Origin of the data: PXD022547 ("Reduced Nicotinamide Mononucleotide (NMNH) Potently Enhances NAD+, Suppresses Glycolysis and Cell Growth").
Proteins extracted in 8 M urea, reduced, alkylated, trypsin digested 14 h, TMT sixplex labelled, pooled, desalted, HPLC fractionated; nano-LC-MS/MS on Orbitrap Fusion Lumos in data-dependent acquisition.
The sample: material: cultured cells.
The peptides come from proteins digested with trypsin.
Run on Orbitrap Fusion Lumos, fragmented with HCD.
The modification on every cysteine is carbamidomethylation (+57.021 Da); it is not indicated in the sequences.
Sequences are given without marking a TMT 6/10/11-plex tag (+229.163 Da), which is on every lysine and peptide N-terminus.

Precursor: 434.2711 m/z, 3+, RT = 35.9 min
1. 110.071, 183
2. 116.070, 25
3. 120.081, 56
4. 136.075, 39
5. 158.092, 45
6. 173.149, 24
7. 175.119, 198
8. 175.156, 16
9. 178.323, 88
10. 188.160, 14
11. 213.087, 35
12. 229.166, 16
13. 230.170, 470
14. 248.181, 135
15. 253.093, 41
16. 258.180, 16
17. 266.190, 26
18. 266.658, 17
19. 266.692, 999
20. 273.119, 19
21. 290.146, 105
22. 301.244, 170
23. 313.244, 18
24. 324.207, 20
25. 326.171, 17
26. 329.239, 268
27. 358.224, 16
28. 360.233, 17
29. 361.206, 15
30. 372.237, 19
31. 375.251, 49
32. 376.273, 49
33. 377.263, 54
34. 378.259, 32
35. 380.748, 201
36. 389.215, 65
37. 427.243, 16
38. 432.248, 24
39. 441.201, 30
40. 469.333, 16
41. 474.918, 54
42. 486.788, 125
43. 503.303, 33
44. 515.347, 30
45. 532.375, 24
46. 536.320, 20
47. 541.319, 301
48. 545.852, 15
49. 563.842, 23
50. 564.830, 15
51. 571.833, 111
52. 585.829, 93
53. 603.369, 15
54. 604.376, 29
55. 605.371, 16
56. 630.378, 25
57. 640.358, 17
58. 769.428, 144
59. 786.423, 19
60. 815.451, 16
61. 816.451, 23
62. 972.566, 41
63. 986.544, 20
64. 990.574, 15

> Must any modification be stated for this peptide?
Negative.

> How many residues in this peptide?
Peptide length = 7 residues.

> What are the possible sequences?
- VPDLDKR (confidence 95%)

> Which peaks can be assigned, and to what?
m/z 158.092: y1-NH3
m/z 175.119: y1
m/z 213.087: internal PD
m/z 230.170: cleaved tag
m/z 258.180: y2-NH3²⁺
m/z 266.692: y2²⁺
m/z 301.244: a1
m/z 324.207: y3²⁺
m/z 326.171: internal PDL
m/z 329.239: b1
m/z 372.237: y4-NH3²⁺
m/z 380.748: y4²⁺
m/z 441.201: internal PDLD
m/z 486.788: y6²⁺
m/z 515.347: y2-NH3
m/z 532.375: y2
m/z 541.319: b3
m/z 563.842: b6²⁺
m/z 630.378: y3-NH3
m/z 769.428: b5
m/z 972.566: y6

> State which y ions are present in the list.
y1, y2, y3, y4 and y6.

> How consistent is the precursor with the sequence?
From the calculated m/z, 434.2712, an error of -0.1 ppm follows.

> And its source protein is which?
Gamma-aminobutyric acid receptor-associated protein-like 1 (GABARAPL1, Q9H0R8), residues 41 to 47.